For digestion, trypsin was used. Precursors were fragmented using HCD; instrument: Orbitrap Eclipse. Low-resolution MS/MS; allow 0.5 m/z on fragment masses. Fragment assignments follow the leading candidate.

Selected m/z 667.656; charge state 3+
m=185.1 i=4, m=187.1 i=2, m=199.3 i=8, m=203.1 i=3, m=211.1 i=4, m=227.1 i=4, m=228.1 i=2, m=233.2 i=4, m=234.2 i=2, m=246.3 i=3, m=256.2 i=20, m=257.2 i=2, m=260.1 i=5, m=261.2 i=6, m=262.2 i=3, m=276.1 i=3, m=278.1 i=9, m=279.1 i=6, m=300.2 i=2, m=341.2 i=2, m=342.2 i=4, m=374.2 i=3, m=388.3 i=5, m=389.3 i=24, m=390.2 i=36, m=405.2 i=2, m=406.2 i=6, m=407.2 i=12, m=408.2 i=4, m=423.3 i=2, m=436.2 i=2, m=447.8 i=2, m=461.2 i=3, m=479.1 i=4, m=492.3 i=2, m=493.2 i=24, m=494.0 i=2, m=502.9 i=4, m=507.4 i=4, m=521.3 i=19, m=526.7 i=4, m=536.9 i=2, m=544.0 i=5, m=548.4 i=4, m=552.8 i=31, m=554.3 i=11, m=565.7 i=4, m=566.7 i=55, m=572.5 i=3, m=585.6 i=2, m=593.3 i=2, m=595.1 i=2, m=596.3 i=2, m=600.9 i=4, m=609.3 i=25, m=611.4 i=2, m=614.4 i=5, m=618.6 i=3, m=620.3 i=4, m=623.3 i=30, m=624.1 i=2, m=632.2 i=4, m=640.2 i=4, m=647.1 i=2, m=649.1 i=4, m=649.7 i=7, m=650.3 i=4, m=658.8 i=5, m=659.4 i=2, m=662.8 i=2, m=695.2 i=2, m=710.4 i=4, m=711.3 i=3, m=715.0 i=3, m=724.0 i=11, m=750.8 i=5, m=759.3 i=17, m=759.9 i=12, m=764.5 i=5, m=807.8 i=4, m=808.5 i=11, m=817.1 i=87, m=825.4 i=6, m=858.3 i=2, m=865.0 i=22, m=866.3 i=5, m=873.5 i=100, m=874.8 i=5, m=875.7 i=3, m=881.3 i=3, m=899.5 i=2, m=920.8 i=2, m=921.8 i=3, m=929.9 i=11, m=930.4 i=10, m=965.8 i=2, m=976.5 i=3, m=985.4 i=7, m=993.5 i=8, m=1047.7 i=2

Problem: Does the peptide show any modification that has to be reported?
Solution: No, none.

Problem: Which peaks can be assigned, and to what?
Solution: {"246.3": "y2", "256.2": "b3", "374.2": "y3", "461.2": "y4", "548.4": "y5", "609.3": "y11^2", "724.0": "y13^2", "759.3": "y14^2", "764.5": "y7", "817.1": "y15^2", "873.5": "y16^2", "929.9": "y17^2", "993.5": "y9"}

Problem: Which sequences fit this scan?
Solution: AAILDANDSHQTDTSSQVK
Estimated confidence: almost certain

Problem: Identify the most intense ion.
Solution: The peak at m/z 873.5 belongs to y16^2, i.e. the last 16 residues (LDANDSHQTDTSSQVK), charge 2+.

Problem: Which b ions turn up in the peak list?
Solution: b3.